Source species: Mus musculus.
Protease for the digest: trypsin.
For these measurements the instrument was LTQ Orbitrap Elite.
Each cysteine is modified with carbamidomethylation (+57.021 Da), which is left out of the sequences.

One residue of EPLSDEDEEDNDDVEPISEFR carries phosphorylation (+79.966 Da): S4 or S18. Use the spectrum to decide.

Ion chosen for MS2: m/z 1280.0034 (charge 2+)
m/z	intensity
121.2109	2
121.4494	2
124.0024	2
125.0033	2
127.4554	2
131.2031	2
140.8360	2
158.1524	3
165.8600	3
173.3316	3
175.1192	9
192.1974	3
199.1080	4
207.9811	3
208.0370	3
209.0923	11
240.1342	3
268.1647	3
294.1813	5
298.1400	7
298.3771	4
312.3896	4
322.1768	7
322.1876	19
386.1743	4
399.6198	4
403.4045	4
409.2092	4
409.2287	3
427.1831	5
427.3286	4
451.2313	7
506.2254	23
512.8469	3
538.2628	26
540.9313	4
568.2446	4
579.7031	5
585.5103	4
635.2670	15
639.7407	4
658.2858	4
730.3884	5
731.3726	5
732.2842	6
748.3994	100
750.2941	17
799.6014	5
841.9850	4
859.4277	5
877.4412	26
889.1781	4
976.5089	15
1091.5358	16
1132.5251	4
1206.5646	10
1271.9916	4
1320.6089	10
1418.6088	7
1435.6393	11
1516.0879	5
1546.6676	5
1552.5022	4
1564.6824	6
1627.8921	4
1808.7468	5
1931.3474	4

It is on S4, making the peptide EPLS[+79.9663]DEDEEDNDDVEPISEFR. Checked against y4 at 538.2628, y6 at 748.3994 and y7 at 877.4412: S4 fits, no fit for S18.

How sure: near certain
Assignments: [(175.1192, "y1"), (199.1080, "a2"), (209.0923, "b2-H2O"), (322.1768, "b3-H2O"), (322.1876, "y2"), (409.2092, "b4-H3PO4"), (451.2313, "y3"), (538.2628, "y4"), (730.3884, "y6-H2O"), (731.3726, "y6-NH3"), (748.3994, "y6"), (859.4277, "y7-H2O"), (877.4412, "y7"), (976.5089, "y8"), (1091.5358, "y9"), (1206.5646, "y10"), (1320.6089, "y11"), (1418.6088, "y12-NH3"), (1435.6393, "y12"), (1546.6676, "y13-H2O"), (1564.6824, "y13"), (1808.7468, "y15")]